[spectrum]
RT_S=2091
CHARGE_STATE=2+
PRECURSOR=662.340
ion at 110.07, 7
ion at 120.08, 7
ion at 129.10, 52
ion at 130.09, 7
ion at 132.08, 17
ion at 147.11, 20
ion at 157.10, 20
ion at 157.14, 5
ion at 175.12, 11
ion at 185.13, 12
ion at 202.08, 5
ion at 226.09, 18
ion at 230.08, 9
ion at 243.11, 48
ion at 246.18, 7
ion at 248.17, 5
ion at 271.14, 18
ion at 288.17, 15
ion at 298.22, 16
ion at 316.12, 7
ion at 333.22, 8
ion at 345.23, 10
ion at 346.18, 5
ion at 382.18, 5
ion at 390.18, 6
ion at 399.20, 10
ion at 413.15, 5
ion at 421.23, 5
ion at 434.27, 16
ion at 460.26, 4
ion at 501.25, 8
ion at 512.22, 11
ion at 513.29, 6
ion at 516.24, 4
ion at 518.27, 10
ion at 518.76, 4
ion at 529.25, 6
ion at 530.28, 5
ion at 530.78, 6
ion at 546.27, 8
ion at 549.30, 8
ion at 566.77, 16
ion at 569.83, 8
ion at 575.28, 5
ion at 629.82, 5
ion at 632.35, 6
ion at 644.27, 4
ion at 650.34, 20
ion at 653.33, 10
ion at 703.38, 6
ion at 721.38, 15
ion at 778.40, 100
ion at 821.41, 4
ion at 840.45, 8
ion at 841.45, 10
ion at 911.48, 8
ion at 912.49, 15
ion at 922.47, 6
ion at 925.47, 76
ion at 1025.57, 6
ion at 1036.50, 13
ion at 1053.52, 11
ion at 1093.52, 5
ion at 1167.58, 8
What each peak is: y8 778.40, y9 925.47, a2 129.10, int NQ 243.11, y1 147.11, y6 650.34, b2 157.10, b3 271.14, y4 434.27, y7 721.38, precursor-H2O²⁺ 653.33, y10-H2O²⁺ 518.27, b4 399.20, y5 549.30, y11 1167.58, y3 333.22, b5 546.27, y1-NH3 130.09, immonium F 120.08, y2 246.18, b5-NH3 529.25, y11-H2O²⁺ 575.28, b4-NH3 382.18, y10-NH3²⁺ 518.76
Best candidate: GVNQFGATDTSVK
ID confidence: confident, 99%
Molecular formula: C56H90N16O21
Intensity explained: 59%
Cleavages seen: 11 of 12
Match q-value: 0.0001
Protein: Uncharacterized protein (RAK27_13545, A0AAW9K8W5)
Protein positions: 224-236
Protein's organism: Carnobacterium maltaromaticum

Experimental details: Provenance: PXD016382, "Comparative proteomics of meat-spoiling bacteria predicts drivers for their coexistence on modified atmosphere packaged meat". The sample: material: bacterial cells; medium: meat simulation medium; time: exponential growth phase. The digestion used trypsin. Precursors were fragmented using HCD; instrument: Q Exactive HF-X.